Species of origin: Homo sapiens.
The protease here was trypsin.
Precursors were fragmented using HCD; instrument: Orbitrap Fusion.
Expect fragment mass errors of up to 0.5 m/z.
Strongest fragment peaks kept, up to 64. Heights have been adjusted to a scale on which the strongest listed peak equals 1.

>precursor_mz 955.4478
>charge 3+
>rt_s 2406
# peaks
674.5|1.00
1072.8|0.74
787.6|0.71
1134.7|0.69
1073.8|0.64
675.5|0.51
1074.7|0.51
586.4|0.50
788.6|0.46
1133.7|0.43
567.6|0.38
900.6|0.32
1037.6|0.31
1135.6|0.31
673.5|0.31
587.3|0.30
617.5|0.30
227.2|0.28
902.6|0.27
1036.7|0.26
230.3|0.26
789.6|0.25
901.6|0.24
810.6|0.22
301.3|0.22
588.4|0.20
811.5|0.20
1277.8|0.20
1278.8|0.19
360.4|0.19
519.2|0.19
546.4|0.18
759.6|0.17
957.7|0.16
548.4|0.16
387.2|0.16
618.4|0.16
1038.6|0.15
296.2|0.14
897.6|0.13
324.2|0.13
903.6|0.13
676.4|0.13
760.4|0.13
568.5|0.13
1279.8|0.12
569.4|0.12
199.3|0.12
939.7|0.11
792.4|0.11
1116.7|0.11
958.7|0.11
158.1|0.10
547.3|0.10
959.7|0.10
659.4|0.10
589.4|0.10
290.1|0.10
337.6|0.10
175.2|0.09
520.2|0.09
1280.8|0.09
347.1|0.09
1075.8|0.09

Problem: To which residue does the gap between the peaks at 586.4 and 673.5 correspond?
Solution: gap=87.1; residue=serine (S); residue mass=87.0

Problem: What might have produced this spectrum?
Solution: {"(+229.16)-ATGSAGLLGDPEC(+57.02)EGSPPEHSPEQGR": "99%"}

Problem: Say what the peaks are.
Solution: 175.2 = y1; 301.3 = b1; 360.4 = y3; 546.4 = b4; 567.6 = y10++; 586.4 = y5; 617.5 = b5; 618.4 = b5 iso1; 673.5 = y6; 674.5 = b6; 675.5 = b6 iso1; 759.6 = a7; 787.6 = b7; 788.6 = b7 iso1; 810.6 = y7; 900.6 = b8; 939.7 = y8 or b9-H2O; 957.7 = b9; 958.7 = b9 iso1; 1036.7 = y9; 1072.8 = b10; 1073.8 = b10 iso1; 1133.7 = y10; 1277.8 = y12; 1278.8 = y12 iso1

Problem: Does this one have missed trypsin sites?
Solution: No missed sites.

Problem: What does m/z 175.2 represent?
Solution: The annotation at m/z 175.2 is y1, which stands for the last residue (R), charge 1+.

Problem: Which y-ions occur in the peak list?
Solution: y1, y3, y5, y6, y7, y9, y10 and y12.

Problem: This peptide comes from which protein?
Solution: Brefeldin A-inhibited guanine nucleotide-exchange protein 3 (ARFGEF3, Q5TH69), residues 1046 to 1071.